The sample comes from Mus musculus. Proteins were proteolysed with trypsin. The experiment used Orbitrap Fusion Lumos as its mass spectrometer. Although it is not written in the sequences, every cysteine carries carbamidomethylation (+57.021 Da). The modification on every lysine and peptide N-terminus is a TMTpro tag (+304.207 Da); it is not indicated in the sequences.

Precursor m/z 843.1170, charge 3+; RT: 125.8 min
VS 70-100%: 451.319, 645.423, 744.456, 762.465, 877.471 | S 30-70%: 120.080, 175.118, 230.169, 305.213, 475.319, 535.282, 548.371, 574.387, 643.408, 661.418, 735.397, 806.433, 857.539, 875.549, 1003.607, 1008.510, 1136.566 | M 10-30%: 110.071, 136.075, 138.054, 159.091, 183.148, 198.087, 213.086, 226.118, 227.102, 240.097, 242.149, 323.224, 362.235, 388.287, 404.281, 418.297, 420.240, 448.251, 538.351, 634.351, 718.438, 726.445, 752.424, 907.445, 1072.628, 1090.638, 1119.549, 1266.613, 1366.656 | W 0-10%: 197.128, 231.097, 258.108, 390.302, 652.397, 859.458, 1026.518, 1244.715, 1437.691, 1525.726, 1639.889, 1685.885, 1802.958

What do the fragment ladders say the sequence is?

Precursor at m/z 843.1170 and 3+, hence neutral mass 2526.329 Da.

Take water plus a proton (19.018) as the start and read the y series from the C-terminus:
y1 175.118: +156.100 = R
y(n) 448.251: +273.133 = perhaps C(+57.02) + L/I (order unknown)
y(n) 535.282: +87.031 = S
y(n) 634.351: +99.069 = V
y(n) 735.397: +101.046 = T
y(n) 806.433: +71.036 = A
y(n) 877.471: +71.038 = A
y(n) 1008.510: +131.039 = M
y(n) 1136.566: +128.056 = Q
y(n) 1366.656: +230.090 = perhaps E + T, or M + V (order unknown)
y(n) 1437.691: +71.035 = A
Step from the final y ion to the whole peptide (MH+): 1089.65 = a gap, not read here

From the N-terminus, the b series, with one proton (1.007) as its origin:
b1 362.235: +361.228 = G with the terminal +304.21
b2 475.319: +113.084 = L/I
b3 574.387: +99.068 = V
b4 661.418: +87.031 = S
b5 762.465: +101.047 = T
b6 875.549: +113.084 = L/I
b7 1003.607: +128.058 = Q
b8 1090.638: +87.031 = S

Partial sequence: GLVSTLQSA(230.090 Da)QMAATVS(273.133 Da)R. Each L may be isoleucine.

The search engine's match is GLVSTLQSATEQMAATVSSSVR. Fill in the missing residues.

The gap of 230.090 is TE, calculated 230.090.
The gap of 273.133 is SSV, calculated 273.132.
Peptide mass: 2526.328 Da (calculated).

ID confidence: 99%
Matched peaks:
| m/z | ion |
|---|---|
| 175.118 | y1 |
| 448.251 | y4 |
| 535.282 | y5 |
| 634.351 | y6 |
| 735.397 | y7 |
| 806.433 | y8 |
| 877.471 | y9 |
| 1008.510 | y10 |
| 1136.566 | y11 |
| 1366.656 | y13 |
| 1437.691 | y14 |
| 362.235 | b1 |
| 475.319 | b2 |
| 574.387 | b3 |
| 661.418 | b4 |
| 762.465 | b5 |
| 875.549 | b6 |
| 1003.607 | b7 |
| 1090.638 | b8 |
| 859.458 | y9-H2O |
| 1119.549 | y11-NH3 |
| 643.408 | b4-H2O |
| 744.456 | b5-H2O |
| 857.539 | b6-H2O |
| 1072.628 | b8-H2O |
| 1244.715 | b10-H2O |
| 213.086 | internal-TE-H2O |
| 231.097 | internal-TE |
| 240.097 | internal-EQ-H2O |
| 242.149 | internal-LQ |
| 258.108 | internal-EQ |
| 305.213 | tag ion |